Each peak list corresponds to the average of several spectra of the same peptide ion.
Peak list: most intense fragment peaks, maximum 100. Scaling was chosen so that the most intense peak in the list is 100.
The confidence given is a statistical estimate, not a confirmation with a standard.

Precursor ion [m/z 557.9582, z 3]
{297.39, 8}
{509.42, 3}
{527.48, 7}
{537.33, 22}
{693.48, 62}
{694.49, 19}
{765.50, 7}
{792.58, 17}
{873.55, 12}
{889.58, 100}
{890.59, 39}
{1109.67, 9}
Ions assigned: 889.58 -> y8+, 693.48 -> y6+, 890.59 -> y8+ M+1, 537.33 -> y4+, 694.49 -> y6+ M+1, 792.58 -> y7+, 1109.67 -> y10+, 297.39 -> y8+++, 765.50 -> b8-H2O+
Putative IDs:
1. SGGLFTGYPVVGPQHR 90%
Chemical formula: C76H114N22O21; Cleavages seen: 5 of 15

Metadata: Species of origin: Zea mays. Fragmentation was carried out by HCD. Low-resolution MS/MS; allow 0.5 m/z on fragment masses.